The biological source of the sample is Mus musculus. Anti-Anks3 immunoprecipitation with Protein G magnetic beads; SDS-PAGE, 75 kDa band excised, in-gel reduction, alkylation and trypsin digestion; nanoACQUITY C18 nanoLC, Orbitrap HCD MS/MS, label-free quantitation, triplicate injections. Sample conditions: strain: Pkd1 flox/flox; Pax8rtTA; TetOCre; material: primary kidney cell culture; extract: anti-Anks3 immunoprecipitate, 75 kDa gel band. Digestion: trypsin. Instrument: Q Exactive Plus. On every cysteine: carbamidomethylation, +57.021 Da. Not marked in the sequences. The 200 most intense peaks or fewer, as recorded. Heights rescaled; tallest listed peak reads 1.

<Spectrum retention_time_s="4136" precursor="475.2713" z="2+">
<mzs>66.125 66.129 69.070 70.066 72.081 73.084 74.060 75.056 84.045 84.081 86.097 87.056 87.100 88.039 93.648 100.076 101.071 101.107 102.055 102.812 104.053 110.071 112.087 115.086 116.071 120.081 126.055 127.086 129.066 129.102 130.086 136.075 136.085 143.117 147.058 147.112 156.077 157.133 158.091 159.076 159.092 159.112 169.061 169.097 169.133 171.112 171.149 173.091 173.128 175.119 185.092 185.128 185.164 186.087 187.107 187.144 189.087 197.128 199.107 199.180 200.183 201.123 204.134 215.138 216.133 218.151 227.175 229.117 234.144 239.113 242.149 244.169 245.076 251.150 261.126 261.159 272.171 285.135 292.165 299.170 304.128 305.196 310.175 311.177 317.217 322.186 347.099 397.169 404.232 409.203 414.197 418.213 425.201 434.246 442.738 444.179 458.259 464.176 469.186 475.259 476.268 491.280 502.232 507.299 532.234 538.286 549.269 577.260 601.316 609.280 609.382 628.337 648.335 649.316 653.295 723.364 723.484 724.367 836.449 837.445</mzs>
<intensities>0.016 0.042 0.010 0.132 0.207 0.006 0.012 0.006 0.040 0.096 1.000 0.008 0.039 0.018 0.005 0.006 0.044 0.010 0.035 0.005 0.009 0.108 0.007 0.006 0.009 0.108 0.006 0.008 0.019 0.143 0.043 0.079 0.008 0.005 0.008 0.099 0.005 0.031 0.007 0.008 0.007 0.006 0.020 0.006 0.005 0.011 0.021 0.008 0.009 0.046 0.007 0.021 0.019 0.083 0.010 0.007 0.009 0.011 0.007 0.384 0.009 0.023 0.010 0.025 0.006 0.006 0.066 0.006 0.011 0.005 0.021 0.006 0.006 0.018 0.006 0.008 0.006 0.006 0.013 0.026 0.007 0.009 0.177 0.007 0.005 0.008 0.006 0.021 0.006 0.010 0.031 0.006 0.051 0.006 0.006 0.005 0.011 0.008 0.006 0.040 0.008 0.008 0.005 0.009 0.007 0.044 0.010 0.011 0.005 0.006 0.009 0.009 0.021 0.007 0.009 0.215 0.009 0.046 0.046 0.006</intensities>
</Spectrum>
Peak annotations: 84.045: imm. Q-NH3 | 84.081: imm. K-NH3 | 86.097: imm. L/I | 87.100: imm. L/I iso1 | 88.039: imm. D | 101.071: imm. Q | 101.107: imm. K | 129.102: y1-H2O | 130.086: y1-NH3 | 136.075: imm. Y | 143.117: int(IG-CO) | 147.112: y1 | 158.091: int(GQ-CO) | 171.112: int(IG) | 186.087: int(GQ) | 199.180: a2 | 200.183: a2 iso1 | 201.123: int(LD-CO) | 227.175: b2 | 229.117: int(LD) | 242.149: int(QL) | 292.165: y2-H2O | 299.170: int(IGQ) | 310.175: y2 | 311.177: y2 iso1 | 414.197: int(GQLD) | 425.201: y3 | 538.286: y4 | 648.335: y5-H2O | 649.316: y5-NH3 | 723.364: y6 | 724.367: y6 iso1 | 836.449: y7 | 837.445: y7 iso1
Putative peptide: LIGQLDYK
Match probability: 0.99
Next best: nothing close
PTMs: none
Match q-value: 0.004
Species: Mus musculus
Neutral mass: 948.528 Da
Specificity: one end was not made by the enzyme
Residues whose order the peaks leave open: G3-Q4